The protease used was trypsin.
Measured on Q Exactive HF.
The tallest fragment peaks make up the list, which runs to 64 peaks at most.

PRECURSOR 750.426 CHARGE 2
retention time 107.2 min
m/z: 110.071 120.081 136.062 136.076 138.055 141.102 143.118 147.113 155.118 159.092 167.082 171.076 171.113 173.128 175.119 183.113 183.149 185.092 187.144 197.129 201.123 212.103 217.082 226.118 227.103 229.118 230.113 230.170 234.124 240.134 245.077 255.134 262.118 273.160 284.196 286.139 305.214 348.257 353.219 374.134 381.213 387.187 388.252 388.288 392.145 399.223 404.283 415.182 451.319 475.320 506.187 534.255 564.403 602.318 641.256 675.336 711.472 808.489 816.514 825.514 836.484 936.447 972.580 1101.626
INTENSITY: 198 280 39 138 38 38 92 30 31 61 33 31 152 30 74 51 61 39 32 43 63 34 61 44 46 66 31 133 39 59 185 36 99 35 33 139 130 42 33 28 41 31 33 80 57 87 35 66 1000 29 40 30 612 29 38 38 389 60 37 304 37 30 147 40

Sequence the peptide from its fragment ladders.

From precursor m/z 750.426 and charge 2+, the neutral mass comes to 1498.837 Da.

Reading the y ions from the C-terminus, with water plus a proton (19.018) as the start:
y1 451.319: +432.301 = K(+304.21)
y2 564.403: +113.084 = L/I
y3 711.472: +147.069 = F
y4 825.514: +114.042 = N
y5 972.580: +147.066 = F
y6 1101.626: +129.046 = E
Last y ion to whole peptide (MH+): 398.22 = an open gap

b series from the N-terminal end, starting value H+ (1.007):
b2 171.113: +170.106 = possibly A + V, or G + L/I
b3 284.196: +113.083 = L/I
b4 399.223: +115.027 = D
b6 675.336: +276.113 = possibly E + F
b8 936.447: +261.111 = possibly F + N
From the last b ion to the whole peptide (MH+ - H2O): 545.39 = possibly K(+304.21) + L/I

Putting the steps together: {170.106}LDEFNFLK[+304.2071]. This is not a full sequence. L = Leu or Ile.

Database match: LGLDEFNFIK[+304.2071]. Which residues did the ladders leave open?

Gap 170.106 -> LG (170.106)
Calculated mass 1498.836 Da; observed 1498.837 Da.

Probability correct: 99%
Peak assignments: 451.319 is y1; 564.403 is y2; 711.472 is y3; 825.514 is y4; 972.580 is y5; 1101.626 is y6; 171.113 is b2; 284.196 is b3; 399.223 is b4; 675.336 is b6; 936.447 is b8; 808.489 is y4-NH3; 381.213 is b4-H2O; 143.118 is a2; 201.123 is internal LD-CO; 217.082 is internal DE-CO; 229.118 is internal LD; 234.124 is internal FN-CO; 245.077 is internal DE; 262.118 is internal FN; 286.139 is internal GLD; 374.134 is internal DEF-H2O; 392.145 is internal DEF; 415.182 is internal GLDE; 506.187 is internal DEFN; 120.081 is immonium F; 305.214 is intact tag